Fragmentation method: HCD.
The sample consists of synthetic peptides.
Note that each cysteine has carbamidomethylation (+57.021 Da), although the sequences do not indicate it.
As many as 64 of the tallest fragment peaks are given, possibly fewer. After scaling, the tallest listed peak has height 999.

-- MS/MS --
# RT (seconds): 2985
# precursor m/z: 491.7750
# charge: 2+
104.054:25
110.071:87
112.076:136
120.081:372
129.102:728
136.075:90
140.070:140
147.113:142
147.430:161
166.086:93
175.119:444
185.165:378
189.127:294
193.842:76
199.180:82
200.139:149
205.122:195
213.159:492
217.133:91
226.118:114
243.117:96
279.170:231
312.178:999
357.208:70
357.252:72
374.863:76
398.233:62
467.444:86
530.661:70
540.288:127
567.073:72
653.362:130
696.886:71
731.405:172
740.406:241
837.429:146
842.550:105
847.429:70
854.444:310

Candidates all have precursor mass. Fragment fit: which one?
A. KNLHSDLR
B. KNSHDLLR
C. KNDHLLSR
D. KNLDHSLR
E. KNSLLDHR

The peptide is KNSLLDHR (E).

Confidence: 0.99
Assigned peaks: {"110.071": "imm(H)", "175.119": "y1", "226.118": "b2-17", "312.178": "y2", "540.288": "y4", "653.362": "y5", "740.406": "y6", "837.429": "y7-17", "854.444": "y7"}